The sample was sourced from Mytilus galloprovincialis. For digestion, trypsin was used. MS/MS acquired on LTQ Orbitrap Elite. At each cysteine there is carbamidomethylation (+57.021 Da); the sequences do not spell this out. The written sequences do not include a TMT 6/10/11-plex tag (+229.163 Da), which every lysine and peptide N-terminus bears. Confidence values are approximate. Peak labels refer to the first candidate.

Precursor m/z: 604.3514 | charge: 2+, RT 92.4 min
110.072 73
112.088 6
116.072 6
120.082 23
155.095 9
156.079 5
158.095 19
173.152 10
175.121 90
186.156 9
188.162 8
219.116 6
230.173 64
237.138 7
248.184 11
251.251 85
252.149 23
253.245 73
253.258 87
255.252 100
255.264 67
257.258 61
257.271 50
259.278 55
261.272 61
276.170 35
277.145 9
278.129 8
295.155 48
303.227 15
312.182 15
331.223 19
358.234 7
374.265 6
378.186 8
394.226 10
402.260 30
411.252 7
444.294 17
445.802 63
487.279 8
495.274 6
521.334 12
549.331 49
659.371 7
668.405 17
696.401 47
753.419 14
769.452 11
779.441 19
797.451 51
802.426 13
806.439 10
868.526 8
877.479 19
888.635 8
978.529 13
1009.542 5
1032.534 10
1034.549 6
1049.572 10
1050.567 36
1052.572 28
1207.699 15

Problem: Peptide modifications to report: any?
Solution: No, there is none to report.

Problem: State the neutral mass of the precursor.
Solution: In daltons, 1206.688, from (m/z − 1.00728) × 2.

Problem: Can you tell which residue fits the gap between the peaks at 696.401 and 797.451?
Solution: The residue matching the gap of 101.050 is threonine (T), residue mass 101.048.

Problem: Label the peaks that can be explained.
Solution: y1 (175.121); y2 (312.182); y3 (411.252); y5 (659.371); y6 (806.439); y7 (877.479); b1 (331.223); b2 (402.260); b3 (549.331); b4 (696.401); b5 (797.451); y1-NH3 (158.095); y2-NH3 (295.155); y3-NH3 (394.226); y4-NH3 (495.274); b5-H2O (779.441); a1 (303.227); a2 (374.265); a3 (521.334); a4 (668.405); a5 (769.452); parent (1207.699); immonium H (110.072); immonium R-NH3 (112.088); immonium F (120.082); tag ion (230.173)

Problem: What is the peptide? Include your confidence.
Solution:
1) TAFFTVHR: 90%

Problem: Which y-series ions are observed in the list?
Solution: y1, y2, y3, y5, y6 and y7.